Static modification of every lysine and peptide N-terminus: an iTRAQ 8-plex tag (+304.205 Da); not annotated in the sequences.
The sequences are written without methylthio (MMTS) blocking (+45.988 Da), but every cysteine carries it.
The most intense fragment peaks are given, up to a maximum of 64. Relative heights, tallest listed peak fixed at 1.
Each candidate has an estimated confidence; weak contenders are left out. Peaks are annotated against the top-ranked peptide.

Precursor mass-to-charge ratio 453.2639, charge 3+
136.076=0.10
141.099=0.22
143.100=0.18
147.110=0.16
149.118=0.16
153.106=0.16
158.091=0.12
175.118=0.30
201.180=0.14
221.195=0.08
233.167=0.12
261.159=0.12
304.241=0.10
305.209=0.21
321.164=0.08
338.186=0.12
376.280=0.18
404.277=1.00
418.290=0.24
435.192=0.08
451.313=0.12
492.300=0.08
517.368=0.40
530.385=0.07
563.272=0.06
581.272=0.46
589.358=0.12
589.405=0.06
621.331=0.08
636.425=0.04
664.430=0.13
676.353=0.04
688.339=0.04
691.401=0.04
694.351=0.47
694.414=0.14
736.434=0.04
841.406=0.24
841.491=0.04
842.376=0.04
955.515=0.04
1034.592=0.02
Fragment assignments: 175.118 -> y1+, 338.186 -> y2+, 581.272 -> y4+, 694.351 -> y5+, 841.406 -> y6+, 404.277 -> b1+, 517.368 -> b2+, 664.430 -> b3+, 158.091 -> y1-NH3+, 435.192 -> y3-NH3+, 676.353 -> y5-H2O+, 376.280 -> a1+, 261.159 -> internal IF, 136.076 -> imm(Y), 305.209 -> whole tag
Possible sequences:
  VIFLENYR	0.99
Formula: C57[13C]7H100N15[15N]O16; Precursor mass error: -0.7 ppm; Intensity explained: 60%; Backbone bonds with an ion: 6 of 7

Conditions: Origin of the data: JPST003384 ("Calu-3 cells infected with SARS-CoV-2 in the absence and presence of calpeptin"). The biological material was derived from Homo sapiens. The sample: strain: Calu-3; material: cells. Digestion enzyme: trypsin. The measurements were made on TripleTOF 5600.